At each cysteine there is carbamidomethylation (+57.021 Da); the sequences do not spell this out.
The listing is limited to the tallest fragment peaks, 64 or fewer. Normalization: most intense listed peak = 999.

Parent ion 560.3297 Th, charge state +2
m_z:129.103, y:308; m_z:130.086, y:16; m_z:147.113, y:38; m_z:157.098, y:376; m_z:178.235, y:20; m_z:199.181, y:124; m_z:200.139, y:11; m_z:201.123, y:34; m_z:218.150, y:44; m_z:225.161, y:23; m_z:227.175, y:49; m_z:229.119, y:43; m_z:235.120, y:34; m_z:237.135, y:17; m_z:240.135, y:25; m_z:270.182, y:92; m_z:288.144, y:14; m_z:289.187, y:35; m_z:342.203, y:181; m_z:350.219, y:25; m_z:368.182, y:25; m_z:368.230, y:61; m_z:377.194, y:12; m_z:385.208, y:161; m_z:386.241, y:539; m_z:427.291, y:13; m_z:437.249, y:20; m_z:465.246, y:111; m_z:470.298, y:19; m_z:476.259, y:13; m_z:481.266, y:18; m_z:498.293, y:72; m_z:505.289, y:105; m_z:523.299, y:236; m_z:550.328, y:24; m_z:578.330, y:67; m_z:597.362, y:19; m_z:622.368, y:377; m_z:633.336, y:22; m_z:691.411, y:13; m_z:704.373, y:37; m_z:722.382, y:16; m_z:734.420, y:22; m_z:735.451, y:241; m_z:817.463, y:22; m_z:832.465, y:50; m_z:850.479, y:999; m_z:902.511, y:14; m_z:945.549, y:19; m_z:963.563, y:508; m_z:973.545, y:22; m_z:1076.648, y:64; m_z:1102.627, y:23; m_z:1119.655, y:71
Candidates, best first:
- (carb)-LLDIVHPAAK (0.80)
Matched peaks:
147.113,y(1)
218.150,y(2)
289.187,y(3)
386.241,y(4)
523.299,y(5)
622.368,y(6)
735.451,y(7)
368.230,y(7)^2+
850.479,y(8)
963.563,y(9)
157.098,b(1)
270.182,b(2)
385.208,b(3)
498.293,b(4)
597.362,b(5)
734.420,b(6)
902.511,b(8)
973.545,b(9)
130.086,y(1)-17
200.139,y(2)-18
201.123,y(2)-17
832.465,y(8)-18
945.549,y(9)-18
129.103,a(1)
470.298,a(4)
1119.655,parent
229.119,internal-LD
235.120,internal-HP
237.135,internal-VH
240.135,internal-PAA
342.203,internal-LDI
350.219,internal-IVH
377.194,internal-HPAA
465.246,internal-DIVH

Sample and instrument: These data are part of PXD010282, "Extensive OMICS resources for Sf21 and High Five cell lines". Organisms in this study: Spodoptera frugiperda and Trichoplusia ni. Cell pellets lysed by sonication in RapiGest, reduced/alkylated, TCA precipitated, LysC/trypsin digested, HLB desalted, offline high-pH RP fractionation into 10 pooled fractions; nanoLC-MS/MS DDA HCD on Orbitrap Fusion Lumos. Experimental condition: strain: High Five; material: cells; extract: tryptic peptides, high pH reversed-phase prefractionated; method: MaxQuant Andromeda peak list, HCD FTMS. The digest was prepared with trypsin. Note that fragments of known charge are reported as if singly charged.